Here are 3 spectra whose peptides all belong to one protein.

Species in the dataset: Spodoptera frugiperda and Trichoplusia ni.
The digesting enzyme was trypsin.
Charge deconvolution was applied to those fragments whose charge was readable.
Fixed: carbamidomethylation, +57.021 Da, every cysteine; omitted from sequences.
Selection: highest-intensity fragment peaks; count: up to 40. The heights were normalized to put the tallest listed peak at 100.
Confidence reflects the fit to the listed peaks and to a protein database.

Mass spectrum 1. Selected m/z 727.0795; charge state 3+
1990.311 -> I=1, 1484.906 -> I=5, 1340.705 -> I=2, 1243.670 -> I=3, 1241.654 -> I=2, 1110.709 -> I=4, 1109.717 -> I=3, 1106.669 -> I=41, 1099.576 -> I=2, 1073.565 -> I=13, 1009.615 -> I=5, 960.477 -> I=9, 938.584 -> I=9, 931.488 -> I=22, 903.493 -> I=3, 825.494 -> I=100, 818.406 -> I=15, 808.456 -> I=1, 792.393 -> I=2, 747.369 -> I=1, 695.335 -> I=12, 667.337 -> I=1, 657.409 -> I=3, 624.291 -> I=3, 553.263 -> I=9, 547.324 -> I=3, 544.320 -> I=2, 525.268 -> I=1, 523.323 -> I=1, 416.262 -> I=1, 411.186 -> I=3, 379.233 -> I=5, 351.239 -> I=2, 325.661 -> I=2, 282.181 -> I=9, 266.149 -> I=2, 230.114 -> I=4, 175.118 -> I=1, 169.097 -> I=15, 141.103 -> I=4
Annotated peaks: 175.12 -> y1 +R; 416.26 -> y4 +LGA; 544.32 -> y5 +Q; 657.41 -> y6 +L; 825.49 -> y8 +PA; 938.58 -> y9 +L; 1009.62 -> y10 +A; 1106.67 -> y11 +P; 1484.91 -> y15; 553.26 -> b6; 624.29 -> b7 +A; 695.34 -> b8 +A; 792.39 -> b9 +P; 960.48 -> b11 +PA; 1073.57 -> b12 +L; 1241.65 -> b14 +PA; 525.27 -> a6; 667.34 -> a8; 141.10 -> AP-28 internal; 169.10 -> AP internal; 266.15 -> APP internal; 282.18 -> PAL internal; 379.23 -> PPAL internal; 411.19 -> PPTD internal; 523.32 -> PALQL internal; 547.32 -> PPALPA internal
Candidates, best first:
1. AAPPTDAAPPALPALPALQLGAR | 99%

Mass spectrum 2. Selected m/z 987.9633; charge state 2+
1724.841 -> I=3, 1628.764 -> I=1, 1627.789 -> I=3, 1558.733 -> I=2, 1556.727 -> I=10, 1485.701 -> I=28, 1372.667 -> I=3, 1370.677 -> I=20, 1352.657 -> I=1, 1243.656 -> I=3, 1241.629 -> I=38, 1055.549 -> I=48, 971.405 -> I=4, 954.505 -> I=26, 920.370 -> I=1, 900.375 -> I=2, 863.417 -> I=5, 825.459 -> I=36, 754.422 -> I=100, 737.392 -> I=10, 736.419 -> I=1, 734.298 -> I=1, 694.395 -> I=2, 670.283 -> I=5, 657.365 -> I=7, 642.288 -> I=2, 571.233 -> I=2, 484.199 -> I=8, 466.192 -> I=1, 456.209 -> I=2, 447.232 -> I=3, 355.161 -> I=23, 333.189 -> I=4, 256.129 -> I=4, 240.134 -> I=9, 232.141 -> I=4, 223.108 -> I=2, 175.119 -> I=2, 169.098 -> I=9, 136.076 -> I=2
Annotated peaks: 175.12 -> y1 +R; 232.14 -> y2 +G; 333.19 -> y3 +T; 447.23 -> y4 +N; 657.37 -> y6 +PL; 754.42 -> y7 +P; 825.46 -> y8 +A; 954.51 -> y9 +E; 1055.55 -> y10 +T; 1241.63 -> y11 +W; 1370.68 -> y12 +E; 1485.70 -> y13 +D; 1556.73 -> y14 +A; 1627.79 -> y15 +A; 1724.84 -> y16 +P; 734.30 -> b7; 920.37 -> b8 +W; 736.42 -> y7-18; 737.39 -> y7-17; 1352.66 -> y12-18; 223.11 -> a2; 169.10 -> PA internal; 240.13 -> PAA internal; 256.13 -> SPA internal; 355.16 -> PAAD internal; 670.28 -> PAADEW internal; 136.08 -> imm(Y)
Candidates, best first:
1. YSPAADEWTEAPPLNTGR | 99%

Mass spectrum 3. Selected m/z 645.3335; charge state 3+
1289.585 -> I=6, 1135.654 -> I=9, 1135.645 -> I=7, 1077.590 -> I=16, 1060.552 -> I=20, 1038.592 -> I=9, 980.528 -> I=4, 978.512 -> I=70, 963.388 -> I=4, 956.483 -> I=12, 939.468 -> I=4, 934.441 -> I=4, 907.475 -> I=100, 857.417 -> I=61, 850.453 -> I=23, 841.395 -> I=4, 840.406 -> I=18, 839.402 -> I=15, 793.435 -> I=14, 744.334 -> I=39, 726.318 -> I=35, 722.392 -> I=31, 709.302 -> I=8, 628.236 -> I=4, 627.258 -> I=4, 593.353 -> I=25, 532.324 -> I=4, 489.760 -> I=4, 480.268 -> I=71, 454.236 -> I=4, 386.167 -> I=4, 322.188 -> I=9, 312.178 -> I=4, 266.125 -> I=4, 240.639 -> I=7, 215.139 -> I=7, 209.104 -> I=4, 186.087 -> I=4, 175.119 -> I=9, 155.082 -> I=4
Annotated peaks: 175.12 -> y1 +R; 312.18 -> y2 +H; 480.27 -> y4 +PA; 240.64 -> y4^2; 593.35 -> y5 +L; 722.39 -> y6 +E; 793.44 -> y7 +A; 850.45 -> y8 +G; 907.48 -> y9 +G; 454.24 -> y9^2; 978.51 -> y10 +A; 489.76 -> y10^2; 1077.59 -> y11 +V; 266.13 -> b2 +QH; 744.33 -> b6; 857.42 -> b7 +L; 956.48 -> b8 +V; 1060.55 -> y11-17; 627.26 -> b5-18; 628.24 -> b5-17; 726.32 -> b6-18; 839.40 -> b7-18; 186.09 -> AGG internal; 209.10 -> AH internal
Candidates, best first:
1. QHYDTVLVAGGAELPAHR | 99%

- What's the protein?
  Kelch-like protein diablo (LOC113493712, A0A7E5VGR5, Trichoplusia ni).

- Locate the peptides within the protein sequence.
  QHYDTVLVAGGAELPAHR (50-67), AAPPTDAAPPALPALPALQLGAR (281-303), YSPAADEWTEAPPLNTGR (500-517).

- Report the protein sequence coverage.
  59 out of 687 residues (9%).